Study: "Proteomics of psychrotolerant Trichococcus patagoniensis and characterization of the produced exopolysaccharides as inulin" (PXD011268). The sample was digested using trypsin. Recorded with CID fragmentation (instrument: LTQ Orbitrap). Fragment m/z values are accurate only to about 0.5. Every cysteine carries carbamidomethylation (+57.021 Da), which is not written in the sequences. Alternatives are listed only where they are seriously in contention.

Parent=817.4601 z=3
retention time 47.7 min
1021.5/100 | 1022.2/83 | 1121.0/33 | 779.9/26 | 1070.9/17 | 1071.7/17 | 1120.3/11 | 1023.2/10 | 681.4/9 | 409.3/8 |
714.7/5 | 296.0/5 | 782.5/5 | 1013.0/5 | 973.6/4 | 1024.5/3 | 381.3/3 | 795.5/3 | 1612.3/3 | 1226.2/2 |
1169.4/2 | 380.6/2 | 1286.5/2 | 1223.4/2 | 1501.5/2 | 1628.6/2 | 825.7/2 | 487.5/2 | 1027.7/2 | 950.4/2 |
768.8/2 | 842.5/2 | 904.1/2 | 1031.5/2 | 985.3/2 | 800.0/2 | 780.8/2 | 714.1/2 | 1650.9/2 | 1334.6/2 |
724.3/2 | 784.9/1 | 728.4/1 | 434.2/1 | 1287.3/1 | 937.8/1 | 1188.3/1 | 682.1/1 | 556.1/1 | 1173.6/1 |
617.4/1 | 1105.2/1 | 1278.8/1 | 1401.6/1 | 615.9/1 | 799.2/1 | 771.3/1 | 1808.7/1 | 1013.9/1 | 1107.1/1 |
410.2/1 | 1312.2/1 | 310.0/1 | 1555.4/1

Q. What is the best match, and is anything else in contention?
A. {"LPVVPANMQTILDEELAEKLAR": "90%"}

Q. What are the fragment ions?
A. 1021.5 y18++ | 1121.0 y20++ | 779.9 y21+++ | 1070.9 y19++ | 681.4 y18+++ | 409.3 b4 | 714.7 y19+++ | 782.5 y7-H2O | 381.3 a4 | 1169.4 y21++ | 1286.5 y11 | 410.2 b4 M+1

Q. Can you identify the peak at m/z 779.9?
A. It is y21+++ at m/z 779.9: the last 21 residues (PVVPANMQTILDEELAEKLAR), charge 3+.

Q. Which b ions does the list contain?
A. b4.

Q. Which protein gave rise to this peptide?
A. GMP reductase (guaC, A0A2T5IK28), residues 37 to 58.